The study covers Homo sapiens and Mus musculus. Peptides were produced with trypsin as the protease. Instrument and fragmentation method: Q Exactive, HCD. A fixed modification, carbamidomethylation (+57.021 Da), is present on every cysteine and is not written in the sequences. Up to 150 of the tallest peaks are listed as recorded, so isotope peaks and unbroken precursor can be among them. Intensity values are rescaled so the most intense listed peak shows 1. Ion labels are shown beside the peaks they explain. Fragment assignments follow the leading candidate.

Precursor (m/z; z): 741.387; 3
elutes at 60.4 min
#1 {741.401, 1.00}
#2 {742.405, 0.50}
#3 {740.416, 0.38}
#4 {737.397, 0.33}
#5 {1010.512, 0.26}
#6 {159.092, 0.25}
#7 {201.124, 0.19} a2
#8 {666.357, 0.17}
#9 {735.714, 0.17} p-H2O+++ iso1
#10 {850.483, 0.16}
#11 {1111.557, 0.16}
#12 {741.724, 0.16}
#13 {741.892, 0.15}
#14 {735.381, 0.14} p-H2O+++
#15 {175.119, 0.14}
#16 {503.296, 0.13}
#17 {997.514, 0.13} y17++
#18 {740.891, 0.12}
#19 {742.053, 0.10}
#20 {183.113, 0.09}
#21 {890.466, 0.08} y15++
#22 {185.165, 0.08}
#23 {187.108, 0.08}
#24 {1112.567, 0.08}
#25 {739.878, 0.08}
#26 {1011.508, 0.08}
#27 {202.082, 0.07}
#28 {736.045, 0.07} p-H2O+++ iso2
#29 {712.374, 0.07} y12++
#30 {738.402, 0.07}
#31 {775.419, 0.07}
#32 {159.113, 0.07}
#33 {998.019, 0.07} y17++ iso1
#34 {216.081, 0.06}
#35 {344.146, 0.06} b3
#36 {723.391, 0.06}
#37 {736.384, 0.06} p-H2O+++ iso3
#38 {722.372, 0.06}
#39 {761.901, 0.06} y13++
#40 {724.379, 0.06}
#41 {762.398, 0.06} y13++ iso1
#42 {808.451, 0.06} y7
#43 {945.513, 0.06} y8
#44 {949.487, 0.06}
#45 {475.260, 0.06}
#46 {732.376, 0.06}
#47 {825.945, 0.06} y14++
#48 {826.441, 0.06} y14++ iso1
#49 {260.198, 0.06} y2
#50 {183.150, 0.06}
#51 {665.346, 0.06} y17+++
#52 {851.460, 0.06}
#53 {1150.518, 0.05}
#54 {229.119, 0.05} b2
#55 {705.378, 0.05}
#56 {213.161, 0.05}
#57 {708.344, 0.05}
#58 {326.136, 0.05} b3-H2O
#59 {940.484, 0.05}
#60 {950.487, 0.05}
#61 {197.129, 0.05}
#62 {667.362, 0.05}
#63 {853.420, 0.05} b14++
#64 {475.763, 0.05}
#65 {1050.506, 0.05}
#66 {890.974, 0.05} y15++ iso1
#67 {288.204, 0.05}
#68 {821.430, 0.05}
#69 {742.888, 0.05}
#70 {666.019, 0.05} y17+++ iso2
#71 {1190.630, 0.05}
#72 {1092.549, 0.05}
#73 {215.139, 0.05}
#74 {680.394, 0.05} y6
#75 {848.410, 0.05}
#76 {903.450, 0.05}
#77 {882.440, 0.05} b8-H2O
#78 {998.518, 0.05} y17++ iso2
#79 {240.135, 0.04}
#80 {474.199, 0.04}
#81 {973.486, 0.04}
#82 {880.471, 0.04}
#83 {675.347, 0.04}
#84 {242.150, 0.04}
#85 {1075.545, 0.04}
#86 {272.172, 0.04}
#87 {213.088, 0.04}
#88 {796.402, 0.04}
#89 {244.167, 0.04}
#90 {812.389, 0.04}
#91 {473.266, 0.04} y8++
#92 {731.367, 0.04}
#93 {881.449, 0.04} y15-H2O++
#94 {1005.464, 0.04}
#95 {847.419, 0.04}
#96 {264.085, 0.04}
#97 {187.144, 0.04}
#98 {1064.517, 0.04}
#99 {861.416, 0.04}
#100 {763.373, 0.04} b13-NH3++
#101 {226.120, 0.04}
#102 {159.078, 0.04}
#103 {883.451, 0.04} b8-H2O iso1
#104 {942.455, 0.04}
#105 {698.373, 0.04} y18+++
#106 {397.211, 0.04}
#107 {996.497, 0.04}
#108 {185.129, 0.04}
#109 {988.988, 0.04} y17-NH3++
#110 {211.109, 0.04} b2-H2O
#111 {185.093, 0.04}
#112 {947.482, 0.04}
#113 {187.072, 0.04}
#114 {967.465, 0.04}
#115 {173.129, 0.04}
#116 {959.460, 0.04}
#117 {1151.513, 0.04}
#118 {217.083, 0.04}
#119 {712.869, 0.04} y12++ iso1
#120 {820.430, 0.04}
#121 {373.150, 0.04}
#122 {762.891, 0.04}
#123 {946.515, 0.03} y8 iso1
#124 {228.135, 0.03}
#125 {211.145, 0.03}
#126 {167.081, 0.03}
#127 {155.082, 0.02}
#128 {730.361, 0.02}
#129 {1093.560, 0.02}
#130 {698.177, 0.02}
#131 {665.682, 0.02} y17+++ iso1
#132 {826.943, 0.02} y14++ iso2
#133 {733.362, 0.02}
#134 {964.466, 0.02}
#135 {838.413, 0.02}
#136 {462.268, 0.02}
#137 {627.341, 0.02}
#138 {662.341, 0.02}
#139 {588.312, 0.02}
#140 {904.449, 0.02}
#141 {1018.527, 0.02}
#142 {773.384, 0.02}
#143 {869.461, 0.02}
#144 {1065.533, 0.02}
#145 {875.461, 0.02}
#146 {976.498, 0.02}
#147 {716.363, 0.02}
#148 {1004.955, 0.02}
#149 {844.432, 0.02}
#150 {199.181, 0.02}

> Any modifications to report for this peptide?
Modifications to report: none.

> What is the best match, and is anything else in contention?
1. EVDVEKVTTFEHQYVSAIK, probability 99%